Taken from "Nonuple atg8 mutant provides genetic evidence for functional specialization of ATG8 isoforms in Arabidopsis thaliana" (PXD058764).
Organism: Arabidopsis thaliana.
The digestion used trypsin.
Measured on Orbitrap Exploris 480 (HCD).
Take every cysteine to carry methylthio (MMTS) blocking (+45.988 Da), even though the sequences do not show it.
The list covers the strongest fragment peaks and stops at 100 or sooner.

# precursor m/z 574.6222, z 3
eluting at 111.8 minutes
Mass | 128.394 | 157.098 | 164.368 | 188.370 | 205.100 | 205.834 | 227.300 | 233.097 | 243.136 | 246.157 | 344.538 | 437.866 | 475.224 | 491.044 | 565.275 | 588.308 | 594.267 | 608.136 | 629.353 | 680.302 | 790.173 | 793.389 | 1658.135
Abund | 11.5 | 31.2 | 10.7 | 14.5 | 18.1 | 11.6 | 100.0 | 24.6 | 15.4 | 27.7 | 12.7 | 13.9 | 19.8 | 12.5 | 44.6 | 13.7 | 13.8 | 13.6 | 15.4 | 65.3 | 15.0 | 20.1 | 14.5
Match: TMLEIVNQLDGFDAR, 0.99
Theoretical neutral mass: 1720.8454 Da | Share of listed intensity explained: 46% | Cleavages seen: 7 of 14 | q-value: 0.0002 | Protein: 26S proteasome regulatory subunit 7 homolog A (RPT1A, Q9SSB5) | Protein's organism: Arabidopsis thaliana | Measured neutral mass: 1720.845 Da | Order not fixed by the main ion series: T1-M2, L3-E4, V6-Q8, G11-D13, A14-R15
Ions assigned: 680.30 y6 | 565.28 y5 | 246.16 y2 | 233.10 b2 | 793.39 y7 | 475.22 b4 | 205.10 a2 | 243.14 int(LE) | 588.31 b5